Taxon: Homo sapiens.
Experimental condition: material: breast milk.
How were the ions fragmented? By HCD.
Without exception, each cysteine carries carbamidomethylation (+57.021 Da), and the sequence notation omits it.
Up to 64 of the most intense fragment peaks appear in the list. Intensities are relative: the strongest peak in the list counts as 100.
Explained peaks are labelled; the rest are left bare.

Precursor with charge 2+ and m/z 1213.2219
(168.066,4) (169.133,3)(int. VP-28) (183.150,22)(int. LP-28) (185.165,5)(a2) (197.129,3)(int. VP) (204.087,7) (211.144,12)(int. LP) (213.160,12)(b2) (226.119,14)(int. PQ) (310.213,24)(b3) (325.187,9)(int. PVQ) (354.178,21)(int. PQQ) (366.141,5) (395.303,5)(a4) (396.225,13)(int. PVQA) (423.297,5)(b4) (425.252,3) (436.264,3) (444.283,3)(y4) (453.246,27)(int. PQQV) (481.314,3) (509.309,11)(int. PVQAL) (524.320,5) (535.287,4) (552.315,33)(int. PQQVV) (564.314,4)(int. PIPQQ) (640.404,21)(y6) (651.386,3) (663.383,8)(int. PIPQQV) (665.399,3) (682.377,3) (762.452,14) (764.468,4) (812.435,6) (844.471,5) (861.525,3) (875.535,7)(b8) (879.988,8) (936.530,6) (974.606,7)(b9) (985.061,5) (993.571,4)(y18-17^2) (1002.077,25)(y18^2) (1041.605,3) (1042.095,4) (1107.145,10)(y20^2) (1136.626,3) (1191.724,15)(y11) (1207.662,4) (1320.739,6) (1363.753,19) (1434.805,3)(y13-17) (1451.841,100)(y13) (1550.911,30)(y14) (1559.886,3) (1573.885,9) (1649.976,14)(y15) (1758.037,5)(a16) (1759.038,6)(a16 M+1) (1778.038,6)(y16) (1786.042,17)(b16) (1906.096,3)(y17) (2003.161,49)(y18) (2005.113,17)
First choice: VLPIPQQVVPYPQRAVPVQALL
Confidence: 0.99
Lower-ranked matches: none close
PTMs: none
Bond coverage: 11 of 21
From protein: Beta-casein (CSN2, P05814)
Residues: 176-197
Species: Homo sapiens
Measured neutral mass: 2424.429 Da
Order taken from the database: V1-L2, P10-Y11, P12-V16, P17-V18, Q19-L22